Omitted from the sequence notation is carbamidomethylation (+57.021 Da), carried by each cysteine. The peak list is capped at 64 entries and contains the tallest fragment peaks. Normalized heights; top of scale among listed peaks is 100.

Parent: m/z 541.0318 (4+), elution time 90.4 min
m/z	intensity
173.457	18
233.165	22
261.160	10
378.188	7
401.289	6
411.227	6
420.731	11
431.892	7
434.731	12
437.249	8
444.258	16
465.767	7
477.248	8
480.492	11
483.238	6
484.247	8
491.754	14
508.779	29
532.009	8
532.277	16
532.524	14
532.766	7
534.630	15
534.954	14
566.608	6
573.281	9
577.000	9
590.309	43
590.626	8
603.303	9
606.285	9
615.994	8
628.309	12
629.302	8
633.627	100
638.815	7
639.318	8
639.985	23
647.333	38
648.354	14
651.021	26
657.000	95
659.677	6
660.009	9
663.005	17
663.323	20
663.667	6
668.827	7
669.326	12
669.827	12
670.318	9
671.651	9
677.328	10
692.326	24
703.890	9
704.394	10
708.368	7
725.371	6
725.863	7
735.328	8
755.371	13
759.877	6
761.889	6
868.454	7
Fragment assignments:
444.258  y8++
508.779  y9++ +E
590.309  y10++ +Y
647.333  y11++ +N
431.892  y11+++
659.677  y17+++
755.371  b7+
378.188  b7++
868.454  b8+ +I
434.731  b8++
491.754  b9++ +N
573.281  b10++ +Y
663.005  b18+++
638.815  y11-NH3++
483.238  b9-NH3++
639.318  y11-NH3++ M+1
660.009  y17+++ M+1
Peptide call: SPDRLADINYEGRLEAVSR, 0.90
PTMs: none
Formula: C91H149N29O32
Monoisotopic mass: 2160.0923 Da
Precursor mass error: +2.7 ppm
Explained intensity: 27%
Cleavages seen: 7 of 18
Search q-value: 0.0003
Species: Mus musculus
Observed mass: 2160.098 Da
Residues whose order the peaks leave open: S1-P2, D3-D7, G12-S18

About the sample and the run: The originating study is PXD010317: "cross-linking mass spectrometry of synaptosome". Material from Mus musculus was analysed. The sample: run type: fraction series; strain: C57BL/6; material: cerebellum; extract: synaptosome fraction; treatment: DSSO cross-linking; fraction: SCX fraction 19. Protease: trypsin. The spectra come from LTQ Orbitrap Elite, and fragmentation was by CID.